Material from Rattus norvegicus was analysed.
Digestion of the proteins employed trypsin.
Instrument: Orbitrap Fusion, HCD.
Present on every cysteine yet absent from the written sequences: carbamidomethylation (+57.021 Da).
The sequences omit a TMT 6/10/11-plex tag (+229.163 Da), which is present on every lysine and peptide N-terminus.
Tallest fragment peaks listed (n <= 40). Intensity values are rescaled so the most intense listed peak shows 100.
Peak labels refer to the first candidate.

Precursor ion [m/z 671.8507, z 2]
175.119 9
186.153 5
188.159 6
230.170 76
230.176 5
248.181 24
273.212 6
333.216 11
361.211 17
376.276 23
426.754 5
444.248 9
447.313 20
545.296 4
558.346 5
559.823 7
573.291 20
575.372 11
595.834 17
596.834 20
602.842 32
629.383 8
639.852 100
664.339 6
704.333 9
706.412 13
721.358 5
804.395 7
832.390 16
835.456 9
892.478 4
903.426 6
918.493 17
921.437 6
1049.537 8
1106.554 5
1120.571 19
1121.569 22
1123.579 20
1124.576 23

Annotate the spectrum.
376.28 is y1, 447.31 is y2, 575.37 is y3, 706.41 is y4, 835.46 is y5, 361.21 is b1, 558.35 is y3-NH3, 918.49 is y6-CH4SO, 444.25 is b2-CH4SO, 573.29 is b3-CH4SO, 704.33 is b4-CH4SO, 832.39 is b5-CH4SO, 903.43 is b6-CH4SO, 333.22 is a1, 639.85 is parent-CH4SO++, 230.17 is intact tag

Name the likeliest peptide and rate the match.
MM(+15.99)EMQAK 98%

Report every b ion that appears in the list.
b1.